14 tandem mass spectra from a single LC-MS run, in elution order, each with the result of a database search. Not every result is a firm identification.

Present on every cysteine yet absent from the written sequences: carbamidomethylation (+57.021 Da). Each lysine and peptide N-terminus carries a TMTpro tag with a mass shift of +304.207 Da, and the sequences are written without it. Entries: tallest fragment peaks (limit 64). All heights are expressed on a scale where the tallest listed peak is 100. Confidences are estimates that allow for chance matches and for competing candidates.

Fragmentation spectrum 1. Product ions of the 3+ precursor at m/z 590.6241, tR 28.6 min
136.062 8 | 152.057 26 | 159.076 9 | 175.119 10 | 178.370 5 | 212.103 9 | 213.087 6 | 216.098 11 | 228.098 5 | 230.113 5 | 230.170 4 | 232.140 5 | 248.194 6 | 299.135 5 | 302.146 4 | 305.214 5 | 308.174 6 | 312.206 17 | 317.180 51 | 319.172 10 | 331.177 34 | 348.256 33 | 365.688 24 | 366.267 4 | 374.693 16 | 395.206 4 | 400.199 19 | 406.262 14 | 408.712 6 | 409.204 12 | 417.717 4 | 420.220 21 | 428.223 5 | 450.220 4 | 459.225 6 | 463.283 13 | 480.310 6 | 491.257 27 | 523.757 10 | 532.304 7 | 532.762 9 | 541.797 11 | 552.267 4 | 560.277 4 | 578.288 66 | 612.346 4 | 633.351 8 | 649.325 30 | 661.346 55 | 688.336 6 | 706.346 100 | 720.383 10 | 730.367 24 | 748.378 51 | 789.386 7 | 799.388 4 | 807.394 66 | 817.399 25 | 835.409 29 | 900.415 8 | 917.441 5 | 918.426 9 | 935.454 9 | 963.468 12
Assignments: TG internal (159.076) | y1 (175.119) | QT-H2O internal (212.103) | SQ internal (216.098) | QT internal (230.113) | y2 (232.140) | y3-NH3 (302.146) | whole tag (305.214) | y3 (319.172) | b1 (406.262) | y4 (420.220) | y10-H2O++ (459.225) | b2 (463.283) | y5 (491.257) | b3 (532.304) | y6-H2O (560.277) | y6 (578.288) | a4 (633.351) | y7 (649.325) | b4 (661.346) | y8-H2O (688.336) | y8 (706.346) | a5 (720.383) | b5-H2O (730.367) | b5 (748.378) | y9-H2O (789.386) | y9 (807.394) | b6-H2O (817.399) | b6 (835.409) | y10-H2O (917.441) | y10-NH3 (918.426) | y10 (935.454) | b7 (963.468)
Top candidate: TGS[Dehydrated]ESSQTGASATSGR
How sure: 85%
Runners-up: other (confidence 15%)
Stretches of unproven order: none

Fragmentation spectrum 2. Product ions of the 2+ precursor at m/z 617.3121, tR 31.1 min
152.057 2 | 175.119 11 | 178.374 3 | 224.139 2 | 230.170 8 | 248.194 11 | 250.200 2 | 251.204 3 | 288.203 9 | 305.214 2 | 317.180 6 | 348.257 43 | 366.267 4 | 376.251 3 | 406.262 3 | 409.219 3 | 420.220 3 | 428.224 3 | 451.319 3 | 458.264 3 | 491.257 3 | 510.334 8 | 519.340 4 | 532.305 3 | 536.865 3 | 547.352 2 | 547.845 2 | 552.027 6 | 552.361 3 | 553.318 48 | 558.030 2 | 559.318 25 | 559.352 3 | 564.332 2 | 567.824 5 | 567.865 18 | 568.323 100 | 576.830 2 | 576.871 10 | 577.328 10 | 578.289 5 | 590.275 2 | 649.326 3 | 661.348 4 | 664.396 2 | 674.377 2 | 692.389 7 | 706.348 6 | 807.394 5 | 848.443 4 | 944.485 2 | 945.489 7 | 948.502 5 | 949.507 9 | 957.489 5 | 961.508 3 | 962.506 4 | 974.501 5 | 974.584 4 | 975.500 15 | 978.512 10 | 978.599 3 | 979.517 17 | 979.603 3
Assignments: y1 (175.119) | y2 (288.203) | whole tag (305.214) | a1 (348.257) | b1 (376.251) | b3 (564.332) | parent-H3PO4++ (568.323) | a4 (664.396) | b4-H2O (674.377) | b4 (692.389) | b6-H3PO4 (848.443)
Top candidate: ATSQSS[Phospho]IR
How sure: 40%
Runners-up: ATSQS[Phospho]SIR (confidence 15%); other (confidence 45%)
The site of the modification is ambiguous.

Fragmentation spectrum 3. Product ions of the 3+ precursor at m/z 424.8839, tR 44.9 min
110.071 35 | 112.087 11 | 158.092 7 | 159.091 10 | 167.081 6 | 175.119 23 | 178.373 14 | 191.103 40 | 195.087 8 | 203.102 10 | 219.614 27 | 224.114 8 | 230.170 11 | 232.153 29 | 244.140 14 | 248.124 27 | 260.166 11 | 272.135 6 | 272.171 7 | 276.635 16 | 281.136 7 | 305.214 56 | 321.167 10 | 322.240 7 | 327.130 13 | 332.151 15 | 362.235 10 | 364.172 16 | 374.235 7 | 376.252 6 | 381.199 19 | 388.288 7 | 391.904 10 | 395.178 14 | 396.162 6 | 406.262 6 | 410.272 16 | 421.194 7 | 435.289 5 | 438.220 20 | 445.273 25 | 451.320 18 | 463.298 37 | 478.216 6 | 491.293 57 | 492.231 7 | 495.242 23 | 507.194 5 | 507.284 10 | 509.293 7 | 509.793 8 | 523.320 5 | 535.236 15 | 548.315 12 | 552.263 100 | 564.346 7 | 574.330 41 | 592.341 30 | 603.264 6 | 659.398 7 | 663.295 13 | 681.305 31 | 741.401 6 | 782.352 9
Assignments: Imm-H (110.071) | Imm-R-NH3 (112.087) | y1-NH3 (158.092) | Imm-W (159.091) | y1 (175.119) | y3++ (191.103) | GH internal (195.087) | y4++ (219.614) | y2 (244.140) | y5++ (248.124) | y6++ (276.635) | whole tag (305.214) | y7-H2O++ (332.151) | y3-NH3 (364.172) | y3 (381.199) | y4-NH3 (421.194) | y4 (438.220) | a1 (463.298) | y5-NH3 (478.216) | b1 (491.293) | y5 (495.242) | y6-NH3 (535.236) | y6 (552.263) | a2 (564.346) | b2-H2O (574.330) | b2 (592.341) | y7-H2O (663.295) | y7 (681.305) | y8 (782.352)
Top candidate: WTEGGGHS[Dehydrated]R
How sure: 90%
Runners-up: nothing close
Stretches of unproven order: none

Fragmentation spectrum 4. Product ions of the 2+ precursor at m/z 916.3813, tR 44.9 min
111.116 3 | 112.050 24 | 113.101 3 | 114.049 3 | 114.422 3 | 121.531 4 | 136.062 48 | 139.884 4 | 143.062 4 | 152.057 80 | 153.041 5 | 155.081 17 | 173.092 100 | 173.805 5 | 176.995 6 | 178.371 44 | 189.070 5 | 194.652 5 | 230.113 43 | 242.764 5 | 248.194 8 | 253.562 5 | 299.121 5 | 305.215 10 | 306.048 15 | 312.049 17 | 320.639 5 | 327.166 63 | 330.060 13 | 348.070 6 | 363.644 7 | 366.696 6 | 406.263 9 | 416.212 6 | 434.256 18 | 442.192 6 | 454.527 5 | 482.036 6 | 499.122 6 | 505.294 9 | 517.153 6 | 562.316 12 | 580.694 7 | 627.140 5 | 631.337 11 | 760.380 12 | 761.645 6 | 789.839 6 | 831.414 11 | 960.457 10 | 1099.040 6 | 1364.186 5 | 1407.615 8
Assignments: y2-H2O (155.081) | y2 (173.092) | y3 (230.113) | whole tag (305.215) | y4 (327.166) | a1 (406.263) | b1 (434.256) | y5 (442.192) | b2 (505.294) | b3 (562.316) | b4-H3PO4 (631.337) | b5-H3PO4 (760.380) | b6-H3PO4 (831.414) | b7-H3PO4 (960.457) | b12-H3PO4 (1407.615)
Top candidate: EAGS[Phospho]EAESSSADPGPG
How sure: 95%
Runners-up: nothing close
Peptide ends: one end was not made by the enzyme
Stretches of unproven order: S4-A11, P15-G16

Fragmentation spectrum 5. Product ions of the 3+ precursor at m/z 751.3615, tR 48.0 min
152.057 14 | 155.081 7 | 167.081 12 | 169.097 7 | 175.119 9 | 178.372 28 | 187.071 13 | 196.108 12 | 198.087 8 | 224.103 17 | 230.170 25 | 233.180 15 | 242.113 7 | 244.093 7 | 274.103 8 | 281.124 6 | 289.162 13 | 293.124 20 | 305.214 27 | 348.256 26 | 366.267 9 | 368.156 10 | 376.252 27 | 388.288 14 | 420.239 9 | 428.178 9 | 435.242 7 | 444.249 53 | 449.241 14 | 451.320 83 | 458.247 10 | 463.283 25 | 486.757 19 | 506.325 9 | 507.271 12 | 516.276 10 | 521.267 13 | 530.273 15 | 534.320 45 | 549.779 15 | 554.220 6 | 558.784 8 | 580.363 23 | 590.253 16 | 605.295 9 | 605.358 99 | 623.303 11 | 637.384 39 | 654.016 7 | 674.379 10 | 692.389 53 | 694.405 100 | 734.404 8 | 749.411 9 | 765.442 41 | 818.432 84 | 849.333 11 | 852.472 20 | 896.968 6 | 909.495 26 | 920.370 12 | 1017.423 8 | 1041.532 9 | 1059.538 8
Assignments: PG internal (155.081) | GE internal (187.071) | PGS-H2O internal (224.103) | PGS internal (242.113) | GEG internal (244.093) | SGE internal (274.103) | whole tag (305.214) | a1 (348.256) | b1 (376.252) | PGSGE internal (428.178) | y1 (451.320) | b2 (463.283) | a3 (506.325) | b3 (534.320) | y2 (580.363) | b4 (605.358) | y3 (637.384) | b5-H2O (674.379) | b5 (692.389) | y4 (694.405) | b6 (749.411) | y5 (765.442) | b7-H3PO4 (818.432) | y6 (852.472) | y7 (909.495) | b10-H3PO4 (1059.538)
Top candidate: ASAASGS[Phospho]PGSGEGSAGGEK
How sure: 99%
Runners-up: nothing close
Peptide ends: one end was not made by the enzyme
Stretches of unproven order: S7-E12

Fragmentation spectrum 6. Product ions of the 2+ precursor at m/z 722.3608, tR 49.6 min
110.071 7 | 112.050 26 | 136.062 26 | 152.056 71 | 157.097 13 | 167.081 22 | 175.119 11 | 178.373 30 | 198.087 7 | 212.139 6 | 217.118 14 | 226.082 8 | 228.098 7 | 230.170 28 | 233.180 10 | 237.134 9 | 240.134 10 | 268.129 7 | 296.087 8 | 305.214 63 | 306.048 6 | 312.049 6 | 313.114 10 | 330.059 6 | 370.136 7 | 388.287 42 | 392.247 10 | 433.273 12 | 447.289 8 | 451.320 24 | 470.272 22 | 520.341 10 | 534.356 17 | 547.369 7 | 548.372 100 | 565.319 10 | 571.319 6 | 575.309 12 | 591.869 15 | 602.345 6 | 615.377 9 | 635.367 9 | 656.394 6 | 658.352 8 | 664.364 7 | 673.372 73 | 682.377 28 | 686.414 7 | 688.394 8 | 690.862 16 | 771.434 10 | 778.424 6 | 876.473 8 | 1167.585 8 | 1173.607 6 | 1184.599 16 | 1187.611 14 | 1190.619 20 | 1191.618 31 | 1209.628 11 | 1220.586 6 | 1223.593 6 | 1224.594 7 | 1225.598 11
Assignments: y2 (217.118) | whole tag (305.214) | b1 (392.247) | y4 (470.272) | b8-H3PO4++ (565.319) | y5 (571.319) | b3-H3PO4 (575.309) | y6 (658.352) | parent-H3PO4++ (673.372) | b4-H3PO4 (688.394) | y7 (771.434) | b6-H3PO4 (876.473)
Top candidate: SNS[Phospho]LSTPRPT
How sure: 90%
Runners-up: nothing close
Peptide ends: one end was not made by the enzyme
Stretches of unproven order: N2-S3, P7-R8, P9-T10

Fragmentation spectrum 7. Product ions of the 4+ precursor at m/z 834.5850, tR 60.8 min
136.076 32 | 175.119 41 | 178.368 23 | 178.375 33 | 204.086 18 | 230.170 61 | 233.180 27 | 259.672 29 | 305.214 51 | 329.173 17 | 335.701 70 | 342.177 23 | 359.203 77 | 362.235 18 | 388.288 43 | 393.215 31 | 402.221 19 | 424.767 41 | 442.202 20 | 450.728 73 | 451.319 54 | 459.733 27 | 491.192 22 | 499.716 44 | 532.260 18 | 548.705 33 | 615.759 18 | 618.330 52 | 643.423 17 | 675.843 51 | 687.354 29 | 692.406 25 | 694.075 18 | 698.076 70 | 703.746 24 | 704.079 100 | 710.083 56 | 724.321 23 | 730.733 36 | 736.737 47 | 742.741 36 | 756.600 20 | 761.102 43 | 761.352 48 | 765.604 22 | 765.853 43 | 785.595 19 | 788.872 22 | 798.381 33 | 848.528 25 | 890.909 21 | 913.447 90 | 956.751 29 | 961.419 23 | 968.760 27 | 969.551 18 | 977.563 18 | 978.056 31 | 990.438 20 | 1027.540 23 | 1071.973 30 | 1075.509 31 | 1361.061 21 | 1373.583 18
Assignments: Imm-Y (136.076) | y1 (175.119) | b2++ (259.672) | whole tag (305.214) | y3-NH3 (342.177) | y3 (359.203) | b1 (362.235) | y5++ (424.767) | b5-H3PO4++ (442.202) | b5++ (491.192) | b6-H3PO4++ (499.716) | y11+++ (532.260) | b6++ (548.705) | y8++ (618.330) | y9++ (675.843) | y11-H2O++ (788.872) | y5 (848.528) | y13++ (890.909) | y6 (977.563)
Top candidate: GRS[Phospho]T[Phospho]DDYS[Phospho]EADEDDEEEGKPSR
How sure: 65%
Runners-up: GRS[Phospho]T[Phospho]DDY[Phospho]SEADEDDEEEGKPSR (confidence 35%)
The site of the modification is ambiguous.

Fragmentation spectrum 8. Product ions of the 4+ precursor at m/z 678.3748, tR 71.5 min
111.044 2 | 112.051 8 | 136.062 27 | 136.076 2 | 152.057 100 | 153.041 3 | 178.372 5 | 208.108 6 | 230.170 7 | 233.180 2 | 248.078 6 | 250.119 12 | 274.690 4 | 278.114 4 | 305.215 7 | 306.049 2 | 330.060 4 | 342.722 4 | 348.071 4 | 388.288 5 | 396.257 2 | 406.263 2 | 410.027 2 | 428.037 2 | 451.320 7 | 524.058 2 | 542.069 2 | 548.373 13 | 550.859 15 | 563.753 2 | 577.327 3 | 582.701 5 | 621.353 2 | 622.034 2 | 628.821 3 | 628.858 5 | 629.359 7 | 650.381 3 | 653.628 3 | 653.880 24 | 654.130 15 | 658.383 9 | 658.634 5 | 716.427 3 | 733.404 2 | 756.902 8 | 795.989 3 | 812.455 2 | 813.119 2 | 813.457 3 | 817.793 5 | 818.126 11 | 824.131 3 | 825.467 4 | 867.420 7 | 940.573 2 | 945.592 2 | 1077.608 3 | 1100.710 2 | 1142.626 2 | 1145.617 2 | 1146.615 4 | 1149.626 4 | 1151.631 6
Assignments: no assignments
Top candidate: unassigned

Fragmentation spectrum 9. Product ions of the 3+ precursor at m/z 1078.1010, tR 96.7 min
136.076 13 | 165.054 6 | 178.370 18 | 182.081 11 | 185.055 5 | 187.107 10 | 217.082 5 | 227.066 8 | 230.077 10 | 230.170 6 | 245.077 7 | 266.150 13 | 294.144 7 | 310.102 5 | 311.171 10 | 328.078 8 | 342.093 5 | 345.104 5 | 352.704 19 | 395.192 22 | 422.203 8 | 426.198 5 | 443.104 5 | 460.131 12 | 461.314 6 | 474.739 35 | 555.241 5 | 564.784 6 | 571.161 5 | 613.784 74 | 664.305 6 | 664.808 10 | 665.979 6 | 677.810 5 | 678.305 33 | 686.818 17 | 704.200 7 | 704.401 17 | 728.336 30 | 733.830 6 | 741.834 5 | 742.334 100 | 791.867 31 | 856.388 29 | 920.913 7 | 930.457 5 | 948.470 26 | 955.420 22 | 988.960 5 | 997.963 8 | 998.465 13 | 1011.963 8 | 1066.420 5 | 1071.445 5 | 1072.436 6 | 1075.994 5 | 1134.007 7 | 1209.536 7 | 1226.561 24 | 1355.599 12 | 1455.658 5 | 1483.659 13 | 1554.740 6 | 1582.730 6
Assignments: Imm-Y (136.076) | y1 (182.081) | DE-CO internal (217.082) | DE-H2O internal (227.066) | DN internal (230.077) | DE internal (245.077) | DDN internal (345.104) | b3++ (352.704) | DDND internal (460.131) | b1 (461.314) | b5++ (474.739) | b7++ (613.784) | b8++ (678.305) | b3 (704.401) | b9++ (742.334) | b10++ (791.867) | b11++ (856.388) | b12++ (920.913) | b5-H2O (930.457) | b5 (948.470) | b13-H3PO4++ (955.420) | b14-H3PO4++ (1011.963) | b15-H3PO4++ (1075.994) | b7-NH3 (1209.536) | b7 (1226.561) | b8 (1355.599) | a9 (1455.658) | b9 (1483.659) | a10 (1554.740) | b10 (1582.730)
Top candidate: RQDEDYDEQVEES[Phospho]LQDEDDNDVY
How sure: 99%
Runners-up: nothing close
Peptide ends: one end was not made by the enzyme
Stretches of unproven order: Q2-D3, E4-D5, Y6-D7, S13-V22

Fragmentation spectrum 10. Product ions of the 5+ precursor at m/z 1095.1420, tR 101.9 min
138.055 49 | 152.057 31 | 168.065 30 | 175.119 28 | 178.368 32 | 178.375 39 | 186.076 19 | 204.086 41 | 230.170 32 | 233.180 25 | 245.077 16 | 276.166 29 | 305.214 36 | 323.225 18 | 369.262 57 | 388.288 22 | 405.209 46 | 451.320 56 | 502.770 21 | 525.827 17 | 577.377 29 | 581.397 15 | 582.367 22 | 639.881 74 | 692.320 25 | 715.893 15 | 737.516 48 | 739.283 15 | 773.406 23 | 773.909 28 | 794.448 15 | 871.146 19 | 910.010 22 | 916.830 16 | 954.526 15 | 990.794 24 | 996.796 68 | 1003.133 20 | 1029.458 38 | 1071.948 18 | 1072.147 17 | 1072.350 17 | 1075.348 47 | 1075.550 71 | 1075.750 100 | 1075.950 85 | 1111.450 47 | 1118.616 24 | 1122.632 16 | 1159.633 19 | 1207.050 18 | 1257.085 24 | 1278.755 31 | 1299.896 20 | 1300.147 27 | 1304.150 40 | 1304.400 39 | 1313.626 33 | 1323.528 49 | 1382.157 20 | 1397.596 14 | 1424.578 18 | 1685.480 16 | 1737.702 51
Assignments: y1 (175.119) | y2 (276.166) | whole tag (305.214) | b1++ (369.262) | y3 (405.209) | b4++ (525.827) | b5++ (582.367) | b6++ (639.881) | y6 (692.320) | b1 (737.516) | parent-H3PO4^5 (1075.348) | parent-H3PO4^5 isotope (1075.550) | parent-H3PO4^5 2nd isotope (1075.750) | parent-H3PO4^5 3rd isotope (1075.950) | y9 (1111.450) | y18++ (1207.050) | b6 (1278.755) | y11 (1323.528) | y12 (1424.578) | y15 (1737.702)
Top candidate: KPSELN[Deamidated]GEAS[Phospho]KSQEMVHLVNKEPSETPDQCMTADETR picked at isotope +1
How sure: 90%
Runners-up: nothing close
Stretches of unproven order: P2-E4, G7-V19, N20-E22, P23-E25, P27-D28, Q29-M31, T32-D34

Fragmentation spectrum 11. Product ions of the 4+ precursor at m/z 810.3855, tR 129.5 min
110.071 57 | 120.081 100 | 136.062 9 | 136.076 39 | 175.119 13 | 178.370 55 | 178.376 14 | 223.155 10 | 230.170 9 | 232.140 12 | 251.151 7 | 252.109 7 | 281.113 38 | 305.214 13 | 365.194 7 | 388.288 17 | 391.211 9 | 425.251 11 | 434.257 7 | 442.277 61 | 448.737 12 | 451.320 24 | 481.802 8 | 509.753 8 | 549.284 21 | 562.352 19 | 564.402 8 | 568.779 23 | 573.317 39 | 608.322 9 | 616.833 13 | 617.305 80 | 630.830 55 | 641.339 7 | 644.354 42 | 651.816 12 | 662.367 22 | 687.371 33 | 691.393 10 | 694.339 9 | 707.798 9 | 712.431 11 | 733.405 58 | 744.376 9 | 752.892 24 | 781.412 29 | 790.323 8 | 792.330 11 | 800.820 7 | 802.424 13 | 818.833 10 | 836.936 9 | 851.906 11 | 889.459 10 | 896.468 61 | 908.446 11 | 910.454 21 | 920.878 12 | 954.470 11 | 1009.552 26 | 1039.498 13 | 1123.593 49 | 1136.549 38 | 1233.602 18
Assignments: Imm-H (110.071) | Imm-Y (136.076) | y1 (175.119) | HI-CO internal (223.155) | y2 (232.140) | HI internal (251.151) | NH internal (252.109) | whole tag (305.214) | LNH internal (365.194) | y7++ (391.211) | y4-NH3 (425.251) | b1 (434.257) | y4 (442.277) | b2 (549.284) | y10++ (568.779) | y5 (573.317) | y11++ (617.305) | b8++ (630.830) | y6 (644.354) | y12-H3PO4++ (651.816) | b3 (662.367) | b9++ (687.371) | b4 (733.405) | b10-NH3++ (744.376) | b10++ (752.892) | y7 (781.412) | b11++ (802.424) | b12-H2O++ (836.936) | b5 (896.468) | y8 (910.454) | b6 (1009.552) | y9 (1039.498) | b7 (1123.593) | y10 (1136.549) | y11 (1233.602)
Top candidate: EDLAYLNHIMVSM[Oxidation]S[Phospho]PPEEHAMPIGR picked at isotope +1
How sure: 90%
Runners-up: EDLAYLNHIMVS[Phospho]M[Oxidation]SPPEEHAMPIGR picked at isotope +1 (confidence 5%)
The site of the modification is ambiguous.
Stretches of unproven order: S12-S14, P22-I23

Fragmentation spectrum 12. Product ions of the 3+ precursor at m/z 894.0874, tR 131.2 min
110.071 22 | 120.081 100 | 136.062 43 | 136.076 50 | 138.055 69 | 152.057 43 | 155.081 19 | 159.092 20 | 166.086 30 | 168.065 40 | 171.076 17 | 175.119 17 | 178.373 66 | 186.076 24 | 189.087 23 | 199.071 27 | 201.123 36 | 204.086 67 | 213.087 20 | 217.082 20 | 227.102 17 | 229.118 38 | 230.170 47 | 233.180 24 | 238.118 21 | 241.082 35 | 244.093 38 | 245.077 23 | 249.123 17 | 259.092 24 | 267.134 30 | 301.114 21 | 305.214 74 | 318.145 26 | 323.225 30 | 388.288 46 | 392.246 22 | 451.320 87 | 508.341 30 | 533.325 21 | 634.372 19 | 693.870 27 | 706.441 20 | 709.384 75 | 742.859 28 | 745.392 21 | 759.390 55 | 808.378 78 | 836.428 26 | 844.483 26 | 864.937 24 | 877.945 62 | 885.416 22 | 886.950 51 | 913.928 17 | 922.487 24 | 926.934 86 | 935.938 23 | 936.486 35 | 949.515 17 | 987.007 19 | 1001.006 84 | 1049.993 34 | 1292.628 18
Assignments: Imm-F (120.081) | y1 (166.086) | y2-H2O (249.123) | y2 (267.134) | whole tag (305.214) | b1 (392.246) | b10-H3PO4++ (693.870) | b4-H3PO4 (709.384) | b10++ (742.859) | b11-H3PO4++ (759.390) | b11++ (808.378) | b13-H3PO4++ (836.428) | b13++ (885.416) | b14-H3PO4++ (886.950) | b14-H2O++ (926.934) | b14++ (935.938) | b15-H3PO4++ (936.486) | b16-H3PO4++ (1001.006) | b16++ (1049.993)
Top candidate: STFS[Phospho]PTPRPEMPGTVEVESTF
How sure: 80%
Runners-up: ST[Phospho]FSPTPRPEMPGTVEVESTF (confidence 10%)
The site of the modification is ambiguous.

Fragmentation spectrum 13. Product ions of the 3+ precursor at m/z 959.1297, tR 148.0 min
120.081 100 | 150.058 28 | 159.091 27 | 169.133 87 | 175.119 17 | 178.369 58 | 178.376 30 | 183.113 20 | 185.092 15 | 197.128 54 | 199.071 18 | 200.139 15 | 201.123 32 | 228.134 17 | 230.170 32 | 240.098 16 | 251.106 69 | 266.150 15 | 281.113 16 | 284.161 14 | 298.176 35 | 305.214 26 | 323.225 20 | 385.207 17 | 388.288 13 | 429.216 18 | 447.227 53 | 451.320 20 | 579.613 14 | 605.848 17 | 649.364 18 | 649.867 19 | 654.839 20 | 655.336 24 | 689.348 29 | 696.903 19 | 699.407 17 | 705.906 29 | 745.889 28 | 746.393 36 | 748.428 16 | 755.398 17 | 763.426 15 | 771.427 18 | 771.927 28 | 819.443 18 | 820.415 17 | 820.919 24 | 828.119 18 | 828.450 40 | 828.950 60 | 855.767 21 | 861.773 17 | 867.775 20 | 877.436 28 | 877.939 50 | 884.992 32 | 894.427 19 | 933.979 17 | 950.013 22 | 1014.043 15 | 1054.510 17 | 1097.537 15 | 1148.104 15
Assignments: y1 (150.058) | y2 (251.106) | SPV-H2O internal (266.150) | SPV internal (284.161) | PVT internal (298.176) | whole tag (305.214) | SPVT internal (385.207) | y4-H2O (429.216) | y4 (447.227) | b6-H3PO4++ (605.848) | b7-H3PO4++ (649.364) | b7-H3PO4++ isotope (649.867) | b6++ (654.839) | b6++ isotope (655.336) | b7-H2O++ (689.348) | b8-H3PO4++ (705.906) | b8-H2O++ (745.889) | b8-H2O++ isotope (746.393) | b9-H3PO4++ (771.427) | b9-H3PO4++ isotope (771.927) | b9++ (820.415) | b9++ isotope (820.919) | b10-H3PO4++ (828.450) | b10-H3PO4++ isotope (828.950) | b10++ (877.436) | b10++ isotope (877.939) | b11-H3PO4++ (884.992) | b11++ (933.979) | b14-NH3++ (1097.537)
Top candidate: SKSS[Phospho]TESLMNLEQSMSPVTM
How sure: 35%
Runners-up: SKSST[Phospho]ESLMNLEQSMSPVTM (confidence 25%); SKS[Phospho]STESLMNLEQSMSPVTM (confidence 15%); S[Phospho]KSSTESLMNLEQSMSPVTM (confidence 5%); other (confidence 20%)
The site of the modification is ambiguous.

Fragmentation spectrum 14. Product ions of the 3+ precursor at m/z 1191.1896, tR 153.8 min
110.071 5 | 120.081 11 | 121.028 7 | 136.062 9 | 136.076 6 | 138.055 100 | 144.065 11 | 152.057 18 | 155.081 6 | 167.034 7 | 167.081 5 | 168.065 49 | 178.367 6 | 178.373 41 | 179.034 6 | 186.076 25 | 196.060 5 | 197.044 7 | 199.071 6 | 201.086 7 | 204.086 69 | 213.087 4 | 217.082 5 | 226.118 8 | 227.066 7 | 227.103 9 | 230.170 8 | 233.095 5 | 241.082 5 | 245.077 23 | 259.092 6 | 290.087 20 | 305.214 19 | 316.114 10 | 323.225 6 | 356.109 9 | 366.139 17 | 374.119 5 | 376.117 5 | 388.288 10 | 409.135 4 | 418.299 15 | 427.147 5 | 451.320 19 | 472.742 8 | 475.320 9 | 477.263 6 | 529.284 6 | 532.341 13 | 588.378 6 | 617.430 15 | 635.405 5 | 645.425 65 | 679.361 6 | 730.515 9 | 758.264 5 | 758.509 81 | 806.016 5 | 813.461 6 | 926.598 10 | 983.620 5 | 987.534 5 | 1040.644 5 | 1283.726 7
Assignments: PAG internal (226.118) | whole tag (305.214) | DEA internal (316.114) | EDE-H2O internal (356.109) | EDE internal (374.119) | MED internal (376.117) | b1 (418.299) | b2 (475.320) | b3 (532.341) | a4 (617.430) | b4 (645.425) | a5 (730.515) | b5 (758.509) | b7 (926.598) | b8 (983.620) | b9 (1040.644) | b11 (1283.726)
Top candidate: LGGLLPAGGENGPEATDVS[Phospho]DEDEAAEMEDEAV
How sure: 70%
Runners-up: LGGLLPAGGENGPEAT[Phospho]DVSDEDEAAEMEDEAV (confidence 20%)
The site of the modification is ambiguous.

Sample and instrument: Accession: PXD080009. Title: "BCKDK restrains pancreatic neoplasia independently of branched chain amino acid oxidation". The biological source of the sample is Mus musculus. Conditions of this sample: material: pancreas tissue; extract: phosphopeptide enrichment (Fe-NTA). Cleavage enzyme: trypsin. The spectra come from Orbitrap Fusion Lumos, and fragmentation was by HCD.